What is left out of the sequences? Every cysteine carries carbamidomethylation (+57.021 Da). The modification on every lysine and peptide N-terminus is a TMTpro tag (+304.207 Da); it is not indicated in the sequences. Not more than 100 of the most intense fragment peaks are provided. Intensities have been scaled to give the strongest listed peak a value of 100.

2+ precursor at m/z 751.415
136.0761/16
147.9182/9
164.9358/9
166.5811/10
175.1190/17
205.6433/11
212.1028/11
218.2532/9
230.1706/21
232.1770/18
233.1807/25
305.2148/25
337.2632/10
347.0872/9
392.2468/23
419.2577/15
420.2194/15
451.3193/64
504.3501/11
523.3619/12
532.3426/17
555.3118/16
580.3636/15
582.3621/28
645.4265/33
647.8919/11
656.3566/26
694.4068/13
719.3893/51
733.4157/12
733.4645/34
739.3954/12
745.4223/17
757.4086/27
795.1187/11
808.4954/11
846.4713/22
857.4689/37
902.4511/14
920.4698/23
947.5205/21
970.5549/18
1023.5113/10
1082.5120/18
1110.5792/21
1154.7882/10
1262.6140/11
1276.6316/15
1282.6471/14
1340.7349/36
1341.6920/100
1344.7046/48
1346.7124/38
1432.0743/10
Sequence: SYTTYMK [confident]
PTMs: only the fixed ones | Cleavages seen: 6 of 6 | Neutral mass: 1500.815 Da
Explained peaks: 451.3193 -> y1; 582.3621 -> y2; 745.4223 -> y3; 846.4713 -> y4; 947.5205 -> y5; 1110.5792 -> y6; 392.2468 -> b1; 555.3118 -> b2; 656.3566 -> b3; 757.4086 -> b4; 920.4698 -> b5; 739.3954 -> b4-H2O; 902.4511 -> b5-H2O; 136.0761 -> immonium Y; 305.2148 -> whole tag

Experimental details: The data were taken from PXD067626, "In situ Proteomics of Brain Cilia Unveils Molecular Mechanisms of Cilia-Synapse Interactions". The sample was sourced from Mus musculus. Proximity biotinylation with an Arl13b-TurboID knock-in mouse was used to map the proteome of primary cilia in brain and compare it with kidney cilia. Streptavidin-enriched biotinylated proteins from TurboID and control tissues were quantified by multiplexed TMTpro proteomics after high-pH fractionation. Recorded for this sample: extract: streptavidin-enriched biotinylated proteins; fraction: fraction 7. The digest was prepared with trypsin. Peptide fragmentation: HCD.